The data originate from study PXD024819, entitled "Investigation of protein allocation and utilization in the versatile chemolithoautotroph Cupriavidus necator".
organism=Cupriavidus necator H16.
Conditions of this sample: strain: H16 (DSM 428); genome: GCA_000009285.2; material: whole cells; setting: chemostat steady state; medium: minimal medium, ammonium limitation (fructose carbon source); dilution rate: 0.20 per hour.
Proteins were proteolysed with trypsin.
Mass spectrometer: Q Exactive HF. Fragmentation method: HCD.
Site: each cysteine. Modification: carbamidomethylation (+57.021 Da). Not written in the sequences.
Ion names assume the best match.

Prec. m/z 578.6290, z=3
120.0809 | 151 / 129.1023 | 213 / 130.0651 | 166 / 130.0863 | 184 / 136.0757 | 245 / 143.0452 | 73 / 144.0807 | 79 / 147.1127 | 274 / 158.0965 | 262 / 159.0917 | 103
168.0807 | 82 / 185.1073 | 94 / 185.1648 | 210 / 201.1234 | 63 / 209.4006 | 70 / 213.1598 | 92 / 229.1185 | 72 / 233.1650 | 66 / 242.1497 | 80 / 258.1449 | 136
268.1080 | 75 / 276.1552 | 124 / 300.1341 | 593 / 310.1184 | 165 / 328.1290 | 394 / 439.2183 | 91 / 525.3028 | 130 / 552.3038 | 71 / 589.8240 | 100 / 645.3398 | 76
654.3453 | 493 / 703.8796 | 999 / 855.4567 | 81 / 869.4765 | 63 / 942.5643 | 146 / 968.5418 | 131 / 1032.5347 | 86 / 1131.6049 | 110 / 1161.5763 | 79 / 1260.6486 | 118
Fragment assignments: 147.1127 (y1), 276.1552 (y2), 439.2183 (y3), 552.3038 (y4), 525.3028 (y8++), 589.8240 (y9++), 654.3453 (y10++), 703.8796 (y11++), 328.1290 (b2), 129.1023 (y1-H2O), 130.0863 (y1-NH3), 258.1449 (y2-H2O), 645.3398 (y10-H2O++), 310.1184 (b2-H2O), 300.1341 (a2), 201.1234 (VE-CO internal), 229.1185 (VE internal), 136.0757 (immonium Y), 159.0917 (immonium W)
Potential peptides:
* [Delta:H(2)C(2)]-DWVEELRVELYEK (0.80)
Precursor neutral mass: 1732.865 Da